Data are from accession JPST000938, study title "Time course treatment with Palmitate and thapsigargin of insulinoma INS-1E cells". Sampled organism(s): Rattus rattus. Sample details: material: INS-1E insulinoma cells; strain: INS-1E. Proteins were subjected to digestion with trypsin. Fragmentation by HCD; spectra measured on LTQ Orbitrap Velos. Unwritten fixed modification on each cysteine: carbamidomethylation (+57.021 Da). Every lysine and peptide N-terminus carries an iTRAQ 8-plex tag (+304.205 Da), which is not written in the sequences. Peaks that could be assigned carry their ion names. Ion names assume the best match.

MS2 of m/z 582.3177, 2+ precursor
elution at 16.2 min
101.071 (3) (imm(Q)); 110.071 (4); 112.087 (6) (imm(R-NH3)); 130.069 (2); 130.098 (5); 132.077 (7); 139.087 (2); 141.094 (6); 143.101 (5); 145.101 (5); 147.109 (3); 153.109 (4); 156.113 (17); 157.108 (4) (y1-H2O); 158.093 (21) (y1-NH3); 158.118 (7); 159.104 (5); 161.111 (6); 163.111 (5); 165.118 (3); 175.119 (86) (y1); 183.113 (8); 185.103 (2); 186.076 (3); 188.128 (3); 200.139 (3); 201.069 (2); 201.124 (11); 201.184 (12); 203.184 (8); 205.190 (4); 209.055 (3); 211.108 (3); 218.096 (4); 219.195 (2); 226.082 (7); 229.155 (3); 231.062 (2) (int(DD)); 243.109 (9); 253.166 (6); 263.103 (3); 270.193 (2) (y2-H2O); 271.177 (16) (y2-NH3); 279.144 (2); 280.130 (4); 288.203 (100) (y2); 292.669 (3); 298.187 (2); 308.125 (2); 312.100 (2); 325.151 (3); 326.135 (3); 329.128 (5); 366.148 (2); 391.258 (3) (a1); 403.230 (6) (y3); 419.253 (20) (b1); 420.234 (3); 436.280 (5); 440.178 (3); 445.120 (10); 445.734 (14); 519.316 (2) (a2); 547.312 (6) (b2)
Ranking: {"NQVDDIR": 0.99}
Calculated mass: 1162.6249 Da | Share of listed intensity explained: 53% | Backbone bonds with an ion: 5 of 6 | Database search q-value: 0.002 | Source protein: Auxilin (Dnajc6, A0A8I6AMT9) | Position in protein: 144-150 | Measured neutral mass: 1162.621 Da